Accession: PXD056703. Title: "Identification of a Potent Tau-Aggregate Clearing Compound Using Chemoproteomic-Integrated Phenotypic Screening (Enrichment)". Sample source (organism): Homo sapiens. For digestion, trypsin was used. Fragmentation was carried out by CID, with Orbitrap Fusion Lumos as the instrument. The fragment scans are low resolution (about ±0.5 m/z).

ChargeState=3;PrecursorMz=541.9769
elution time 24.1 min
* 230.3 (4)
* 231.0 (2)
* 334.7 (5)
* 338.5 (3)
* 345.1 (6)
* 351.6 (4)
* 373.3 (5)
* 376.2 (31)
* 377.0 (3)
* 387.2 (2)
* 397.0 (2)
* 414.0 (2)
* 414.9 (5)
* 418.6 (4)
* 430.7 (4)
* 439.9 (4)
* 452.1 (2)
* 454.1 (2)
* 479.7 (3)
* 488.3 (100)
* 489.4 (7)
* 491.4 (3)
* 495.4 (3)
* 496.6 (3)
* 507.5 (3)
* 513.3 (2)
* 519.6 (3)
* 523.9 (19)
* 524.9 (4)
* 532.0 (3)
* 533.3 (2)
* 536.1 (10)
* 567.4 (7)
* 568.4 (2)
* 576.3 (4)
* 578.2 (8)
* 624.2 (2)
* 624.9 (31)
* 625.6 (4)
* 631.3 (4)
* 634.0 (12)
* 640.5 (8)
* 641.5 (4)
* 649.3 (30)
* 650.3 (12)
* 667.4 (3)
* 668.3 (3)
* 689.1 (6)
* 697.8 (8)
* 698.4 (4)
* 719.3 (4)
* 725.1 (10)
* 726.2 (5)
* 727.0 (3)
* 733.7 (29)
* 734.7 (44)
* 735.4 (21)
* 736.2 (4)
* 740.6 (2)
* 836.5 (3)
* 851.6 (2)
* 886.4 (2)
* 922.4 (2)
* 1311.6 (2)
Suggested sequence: [+229.1629]-DK[+229.1629]ASDASDK[+229.1629]
Confidence: 0.99
Modified residues: a TMT 6/10/11-plex tag on the N-terminus, a TMT 6/10/11-plex tag on K2 and a TMT 6/10/11-plex tag on K9 | Chemical formula: C60[13C]12H121N14[15N]3O24 | Theoretical neutral mass: 1622.9084 Da | Precursor mass error: +0.3 ppm | Intensity explained: 51% | Bonds covered: 8 of 8 | Organism: Homo sapiens | Observed mass: 1622.909 Da
Peak assignments: 345.1 -> b(1); 376.2 -> y(1); 377.0 -> y(1) M+1; 387.2 -> b(3)(2+); 430.7 -> b(4)(2+); 488.3 -> b(5)(2+); 491.4 -> y(2); 523.9 -> b(6)(2+); 536.1 -> parent-H2O(3+); 567.4 -> b(7)(2+); 578.2 -> y(3); 624.9 -> b(8)(2+); 640.5 -> y(8)(2+); 649.3 -> y(4); 650.3 -> y(4) M+1; 922.4 -> y(7)